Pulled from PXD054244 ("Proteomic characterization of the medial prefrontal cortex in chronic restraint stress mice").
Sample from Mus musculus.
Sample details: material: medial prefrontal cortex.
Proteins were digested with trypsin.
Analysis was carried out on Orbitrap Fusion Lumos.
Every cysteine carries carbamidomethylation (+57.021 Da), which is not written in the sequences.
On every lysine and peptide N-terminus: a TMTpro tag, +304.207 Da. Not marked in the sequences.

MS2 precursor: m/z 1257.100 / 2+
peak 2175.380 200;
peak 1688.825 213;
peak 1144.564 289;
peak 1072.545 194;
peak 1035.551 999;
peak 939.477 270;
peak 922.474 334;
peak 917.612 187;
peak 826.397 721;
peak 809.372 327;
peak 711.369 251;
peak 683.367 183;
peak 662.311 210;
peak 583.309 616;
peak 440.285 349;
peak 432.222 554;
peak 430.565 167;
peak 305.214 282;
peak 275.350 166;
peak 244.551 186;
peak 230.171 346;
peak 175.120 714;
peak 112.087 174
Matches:
  YDQDLCYTDILFTEQER (99%)
PTMs: only the fixed ones | Matched intensity: 75% | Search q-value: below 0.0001 | Observed mass: 2512.185 Da
Fragment ions: 175.120 (y1 +R) | 432.222 (y3 +QE) | 662.311 (y5 +TE) | 809.372 (y6 +F) | 922.474 (y7 +L) | 1035.551 (y8 +I) | 583.309 (b2 +YD) | 711.369 (b3 +Q) | 826.397 (b4 +D) | 939.477 (b5 +L) | 440.285 (a1) | 683.367 (a3) | 112.087 (immonium R-NH3) | 305.214 (tag ion)